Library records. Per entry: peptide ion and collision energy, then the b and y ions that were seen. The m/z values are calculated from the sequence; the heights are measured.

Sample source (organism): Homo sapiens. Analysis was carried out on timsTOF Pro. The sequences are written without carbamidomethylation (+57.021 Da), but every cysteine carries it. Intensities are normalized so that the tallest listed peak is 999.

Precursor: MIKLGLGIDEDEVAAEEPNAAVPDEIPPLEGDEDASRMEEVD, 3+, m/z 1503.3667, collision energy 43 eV
656.416 / 508 (b(6)+)
894.883 / 576 (y(16)++)
1015.947 / 770 (y(18)++)
1070.591 / 500 (b(10)+)
1084.033 / 999 (b(21)++)
1121.986 / 517 (y(20)++)
1133.567 / 508 (b(22)++)
1171.521 / 779 (y(21)++)
1348.106 / 457 (y(25)++)
1352.527 / 525 (y(12)+)
1409.197 / 660 (b(27)++)

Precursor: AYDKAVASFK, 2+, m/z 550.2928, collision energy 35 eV
294.181 / 169 (y(2)+)
381.213 / 432 (y(3)+)
452.250 / 278 (y(4)+)
478.230 / 313 (b(4)+)
549.267 / 740 (b(5)+)
551.319 / 572 (y(5)+)
622.356 / 497 (y(6)+)
648.335 / 268 (b(6)+)
719.372 / 467 (b(7)+)
750.451 / 706 (y(7)+)
865.478 / 999 (y(8)+)
1028.541 / 472 (y(9)+)

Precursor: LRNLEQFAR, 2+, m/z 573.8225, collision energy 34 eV
384.235 / 466 (b(3)+)
497.319 / 432 (b(4)+)
521.283 / 999 (y(4)+)
650.326 / 686 (y(5)+)
754.421 / 584 (b(6)+)
763.410 / 339 (y(6)+)
877.453 / 262 (y(7)+)
901.489 / 711 (b(7)+)
1033.554 / 76 (y(8)+)

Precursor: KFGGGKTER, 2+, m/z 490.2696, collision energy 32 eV
333.192 / 400 (b(3)+)
590.326 / 169 (y(5)+)
647.347 / 369 (y(6)+)
704.369 / 999 (y(7)+)
851.437 / 238 (y(8)+)

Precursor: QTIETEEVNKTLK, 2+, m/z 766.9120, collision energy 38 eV
260.197 / 841 (y(2)+)
343.198 / 999 (b(3)+)
361.245 / 657 (y(3)+)
472.240 / 543 (b(4)+)
603.382 / 648 (y(5)+)
702.451 / 456 (y(6)+)
831.493 / 946 (y(7)+)
1044.484 / 464 (b(9)+)
1061.584 / 473 (y(9)+)
1190.626 / 289 (y(10)+)
1273.627 / 464 (b(11)+)
1303.710 / 403 (y(11)+)

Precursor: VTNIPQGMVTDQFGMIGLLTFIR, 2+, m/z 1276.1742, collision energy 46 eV
428.250 / 999 (b(4)+)
435.271 / 200 (y(3)+)
536.319 / 387 (y(4)+)
649.403 / 481 (y(5)+)
653.362 / 606 (b(6)+)
710.383 / 62 (b(7)+)
819.509 / 125 (y(7)+)
841.424 / 337 (b(8)+)
932.593 / 244 (y(8)+)
940.492 / 343 (b(9)+)
1120.655 / 312 (y(10)+)
1156.567 / 250 (b(11)+)

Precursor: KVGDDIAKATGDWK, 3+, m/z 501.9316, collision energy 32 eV
285.192 / 823 (b(3)+)
333.192 / 898 (y(2)+)
400.219 / 621 (b(4)+)
403.214 / 856 (y(7)++)
448.219 / 621 (y(3)+)
495.274 / 823 (y(9)++)
505.241 / 756 (y(4)+)
515.246 / 386 (b(5)+)
552.788 / 839 (y(10)++)
586.301 / 579 (b(12)++)
606.288 / 638 (y(5)+)
610.301 / 688 (y(11)++)
628.330 / 999 (b(6)+)
638.812 / 479 (y(12)++)
677.325 / 982 (y(6)+)
679.341 / 537 (b(13)++)
688.346 / 714 (y(13)++)
805.420 / 361 (y(7)+)
876.457 / 604 (y(8)+)

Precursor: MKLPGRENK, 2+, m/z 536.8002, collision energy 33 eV
373.227 / 128 (b(3)+)
603.321 / 140 (y(5)+)
700.374 / 999 (y(6)+)
813.458 / 332 (y(7)+)
941.553 / 217 (y(8)+)

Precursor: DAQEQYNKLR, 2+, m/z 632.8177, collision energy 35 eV
444.173 / 833 (b(4)+)
530.341 / 677 (y(4)+)
572.231 / 999 (b(5)+)
693.404 / 644 (y(5)+)
735.294 / 699 (b(6)+)
821.463 / 932 (y(6)+)
950.505 / 699 (y(7)+)
1078.564 / 555 (y(8)+)
1090.516 / 766 (b(9)+)

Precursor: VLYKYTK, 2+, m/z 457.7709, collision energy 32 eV
376.223 / 999 (b(3)+)
411.224 / 999 (y(3)+)
539.319 / 876 (y(4)+)
702.382 / 927 (y(5)+)
815.466 / 618 (y(6)+)

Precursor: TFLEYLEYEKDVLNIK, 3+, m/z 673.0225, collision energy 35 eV
491.250 / 336 (b(4)+)
701.419 / 697 (y(6)+)
716.338 / 999 (b(11)++)
763.909 / 873 (y(12)++)
829.514 / 839 (y(7)+)
884.972 / 789 (y(14)++)
1121.620 / 428 (y(9)+)

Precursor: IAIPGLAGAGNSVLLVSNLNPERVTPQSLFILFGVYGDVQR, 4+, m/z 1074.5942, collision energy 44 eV
517.273 / 623 (y(4)+)
574.294 / 612 (y(5)+)
737.358 / 999 (y(6)+)
893.448 / 623 (y(8)+)
1040.516 / 107 (y(9)+)
1229.195 / 559 (b(25)++)
1381.735 / 655 (y(24)++)